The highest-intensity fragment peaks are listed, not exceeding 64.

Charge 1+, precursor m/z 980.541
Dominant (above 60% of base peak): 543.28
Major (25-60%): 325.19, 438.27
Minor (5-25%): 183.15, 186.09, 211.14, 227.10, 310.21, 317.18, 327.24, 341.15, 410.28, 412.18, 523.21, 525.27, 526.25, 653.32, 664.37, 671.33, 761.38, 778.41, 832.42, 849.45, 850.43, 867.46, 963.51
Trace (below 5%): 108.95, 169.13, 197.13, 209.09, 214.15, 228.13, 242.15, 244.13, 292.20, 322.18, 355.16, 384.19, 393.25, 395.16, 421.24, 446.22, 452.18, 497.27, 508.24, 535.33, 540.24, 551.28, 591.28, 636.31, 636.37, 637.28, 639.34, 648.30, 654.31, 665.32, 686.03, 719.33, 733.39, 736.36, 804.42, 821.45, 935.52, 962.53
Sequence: LPVQPENAL
Match probability: 99%
Lower-ranked matches: none in contention
Modifications: none
Chemical formula: C44H73N11O14
Intensity explained: 84%
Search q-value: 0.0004
Precursor neutral mass: 979.534 Da
Order not shown by the fragments: none
Peak labels: 543.28 [y_5] | 438.27 [b_4] | 325.19 [int. PVQ] | 412.18 [int. PENA] | 849.45 [b_8] | 653.32 [y_6-H2O] | 671.33 [y_6] | 867.46 [y_8] | 963.51 [precursor-NH3] | 341.15 [int. PEN] | 211.14 [b_2] | 778.41 [b_7] | 664.37 [b_6] | 525.27 [y_5-H2O] | 310.21 [b_3] | 526.25 [y_5-NH3] | 410.28 [a_4] | 832.42 [b_8-NH3] | 317.18 [y_3] | 227.10 [int. PE] | 186.09 [int. NA] | 183.15 [a_2] | 761.38 [b_7-NH3] | 850.43 [y_8-NH3] | 551.28 [int. PVQPE] | 169.13 [int. PV-CO] | 197.13 [int. PV] | 821.45 [a_8] | 421.24 [b_4-NH3] | 962.53 [precursor-H2O] | 355.16 [int. QPE] | 654.31 [y_6-NH3] | 665.32 [int. PVQPEN] | 228.13 [int. VQ] | 535.33 [b_5] | 636.37 [a_6] | 446.22 [y_4] | 209.09 [int. PE-H2O]

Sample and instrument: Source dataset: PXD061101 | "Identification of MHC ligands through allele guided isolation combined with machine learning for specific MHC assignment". In terms of species, the sample is from Homo sapiens. W6/32 immunoprecipitation of MHC class I from CHAPS lysates, TFA elution, split onto C18 Sep-Pak with 5/20/35/50% ACN or sequential elution, C18 desalting; nanoLC (EASY-nLC 1200, C18-AQ, 44 min) on Orbitrap Exploris 480 / Q Exactive, DDA. Experimental condition: strain: LP-1; material: cell line MHC class I immunopeptides; extract: 50% acetonitrile C18 elution. No digest: the peptides were measured without adding a protease. Fragmentation method: HCD.